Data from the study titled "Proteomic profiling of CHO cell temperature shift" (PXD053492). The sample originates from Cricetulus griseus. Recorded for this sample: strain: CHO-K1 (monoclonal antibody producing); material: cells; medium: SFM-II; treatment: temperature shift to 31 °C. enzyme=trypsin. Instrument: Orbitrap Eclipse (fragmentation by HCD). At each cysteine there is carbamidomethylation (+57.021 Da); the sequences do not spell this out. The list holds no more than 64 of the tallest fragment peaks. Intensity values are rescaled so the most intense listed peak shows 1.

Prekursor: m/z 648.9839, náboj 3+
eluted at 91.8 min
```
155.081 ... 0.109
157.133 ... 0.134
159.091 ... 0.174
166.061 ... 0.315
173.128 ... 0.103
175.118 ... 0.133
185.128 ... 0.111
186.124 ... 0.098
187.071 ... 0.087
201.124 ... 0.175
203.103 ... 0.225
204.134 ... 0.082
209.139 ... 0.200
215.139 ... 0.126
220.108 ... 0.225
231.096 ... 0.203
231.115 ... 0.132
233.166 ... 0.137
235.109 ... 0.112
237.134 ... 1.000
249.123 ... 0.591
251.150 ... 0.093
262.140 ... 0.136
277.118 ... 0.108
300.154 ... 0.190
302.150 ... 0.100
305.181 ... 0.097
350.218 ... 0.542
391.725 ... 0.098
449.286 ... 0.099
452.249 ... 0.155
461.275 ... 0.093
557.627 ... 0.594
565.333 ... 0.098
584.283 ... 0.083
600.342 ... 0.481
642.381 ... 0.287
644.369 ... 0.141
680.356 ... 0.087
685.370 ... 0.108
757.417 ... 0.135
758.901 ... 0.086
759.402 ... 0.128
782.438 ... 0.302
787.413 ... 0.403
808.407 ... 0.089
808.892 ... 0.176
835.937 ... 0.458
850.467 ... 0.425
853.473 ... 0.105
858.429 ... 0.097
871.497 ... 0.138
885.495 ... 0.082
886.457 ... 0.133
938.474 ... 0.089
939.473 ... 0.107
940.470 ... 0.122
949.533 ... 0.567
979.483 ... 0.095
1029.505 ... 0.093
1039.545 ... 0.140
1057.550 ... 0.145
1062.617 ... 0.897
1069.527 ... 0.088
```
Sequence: TEVAQNNYEALKDFFR, long shot, 35% / something unlisted, likely, 65%
Observed mass: 1943.930 Da
Fragment ions: 175.12: y1, 584.28: y4, 808.41: y13^2, 231.10: b2, 203.10: a2